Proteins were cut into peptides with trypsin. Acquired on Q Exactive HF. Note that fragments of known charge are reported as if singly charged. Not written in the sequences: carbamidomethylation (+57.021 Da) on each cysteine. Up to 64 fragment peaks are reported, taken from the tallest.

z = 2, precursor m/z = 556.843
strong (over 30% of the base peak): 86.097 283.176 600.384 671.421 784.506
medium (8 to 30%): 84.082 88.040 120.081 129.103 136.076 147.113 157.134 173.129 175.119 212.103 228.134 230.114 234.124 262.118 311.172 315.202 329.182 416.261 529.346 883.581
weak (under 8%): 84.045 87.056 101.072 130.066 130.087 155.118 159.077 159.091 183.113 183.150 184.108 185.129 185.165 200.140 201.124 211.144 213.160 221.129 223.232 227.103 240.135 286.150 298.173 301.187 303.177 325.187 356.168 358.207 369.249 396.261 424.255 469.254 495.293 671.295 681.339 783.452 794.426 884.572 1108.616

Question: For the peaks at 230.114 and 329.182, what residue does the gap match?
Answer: The gap comes to 99.068. The residue that fits is valine (V), residue mass 99.068.

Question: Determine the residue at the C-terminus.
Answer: Residue: arginine (R).

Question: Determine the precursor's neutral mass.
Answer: Mass (neutral) 1111.671 Da, computed as (m/z − 1.00728) × 2.

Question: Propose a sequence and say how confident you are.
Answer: AGTVLAALLQR
Assignment confidence: confident, 99%

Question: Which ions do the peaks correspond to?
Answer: 84.045 imm Q-NH3 | 86.097 imm L/I | 101.072 a2+ | 157.134 internal LA-CO | 159.077 internal GT | 173.129 internal TV-CO | 175.119 y1+ | 183.113 internal TV-H2O | 185.129 internal LA | 185.165 internal VL-CO | 201.124 internal TV | 212.103 b3-H2O+ | 213.160 internal VL | 230.114 b3+ | 286.150 y2-NH3+ | 301.187 a4+ | 303.177 y2+ | 311.172 b4-H2O+ | 329.182 b4+ | 369.249 internal LAAL | 416.261 y3+ | 424.255 b5-H2O+ | 495.293 b6-H2O+ | 529.346 y4+ | 600.384 y5+ | 671.421 y6+ | 784.506 y7+ | 883.581 y8+

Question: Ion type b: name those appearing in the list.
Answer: b3 and b4.